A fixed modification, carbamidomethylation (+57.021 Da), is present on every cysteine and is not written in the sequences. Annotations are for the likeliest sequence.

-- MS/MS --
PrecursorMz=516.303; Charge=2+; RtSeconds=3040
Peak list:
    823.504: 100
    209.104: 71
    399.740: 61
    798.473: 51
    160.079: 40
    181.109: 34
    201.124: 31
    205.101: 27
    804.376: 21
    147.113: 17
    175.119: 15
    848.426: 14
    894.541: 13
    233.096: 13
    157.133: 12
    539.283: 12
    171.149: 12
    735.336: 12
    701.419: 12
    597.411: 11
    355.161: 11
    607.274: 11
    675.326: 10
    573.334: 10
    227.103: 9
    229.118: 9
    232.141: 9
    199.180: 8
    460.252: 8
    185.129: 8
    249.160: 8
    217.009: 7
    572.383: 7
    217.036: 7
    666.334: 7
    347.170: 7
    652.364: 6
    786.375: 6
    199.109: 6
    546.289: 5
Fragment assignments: 175.119 [y1], 597.411 [y5], 823.504 [y7], 894.541 [y8], 209.104 [b2], 181.109 [a2]
Candidate: HAPELPVIR
Posterior probability: 0.99
Mods: none | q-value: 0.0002 | Organism: Bos taurus | Measured neutral mass: 1030.591 Da

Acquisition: Species of origin: Bos taurus. The sample: material: testes parenchyma. The sample was digested using trypsin. Instrument and fragmentation method: Q Exactive, HCD.